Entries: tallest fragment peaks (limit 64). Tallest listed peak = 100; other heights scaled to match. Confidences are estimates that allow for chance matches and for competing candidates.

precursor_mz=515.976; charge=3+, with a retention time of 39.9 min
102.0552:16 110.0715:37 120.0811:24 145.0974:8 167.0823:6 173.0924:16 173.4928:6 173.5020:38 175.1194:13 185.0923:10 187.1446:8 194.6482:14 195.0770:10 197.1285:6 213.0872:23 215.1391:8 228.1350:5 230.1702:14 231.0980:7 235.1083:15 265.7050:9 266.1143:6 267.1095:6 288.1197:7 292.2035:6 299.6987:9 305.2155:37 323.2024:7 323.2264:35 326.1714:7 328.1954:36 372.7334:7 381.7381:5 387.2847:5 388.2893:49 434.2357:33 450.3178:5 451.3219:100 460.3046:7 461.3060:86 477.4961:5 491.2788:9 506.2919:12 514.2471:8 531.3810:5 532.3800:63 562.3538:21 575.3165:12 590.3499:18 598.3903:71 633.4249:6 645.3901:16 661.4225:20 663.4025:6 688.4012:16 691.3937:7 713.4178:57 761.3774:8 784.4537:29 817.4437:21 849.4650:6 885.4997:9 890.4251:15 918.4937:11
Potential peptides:
* VK(tmtpro)ETADFK(tmtpro), probability 99%
PTMs: a TMTpro tag on K2 and a TMTpro tag on K8; Elemental formula: C58[13C]14H118N12[15N]4O20; Bonds covered: 6 of 7; From protein: Filamin-A (Flna, Q8BTM8); Location: 497-504; Taxon: Mus musculus
Assignments: 451.3219 (y1); 598.3903 (y2); 299.6987 (y2++); 713.4178 (y3); 784.4537 (y4); 885.4997 (y5); 532.3800 (b2); 661.4225 (b3); 381.7381 (b4++); 372.7334 (b4-H2O++); 633.4249 (a3); 288.1197 (TAD internal); 645.3901 (K(tmtpro)ET-H2O internal); 663.4025 (K(tmtpro)ET internal); 102.0552 (immonium E); 120.0811 (immonium F); 305.2155 (tag ion)

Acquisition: The origin of the sample is Mus musculus. enzyme=trypsin. Instrument: Orbitrap Fusion; fragmentation: HCD.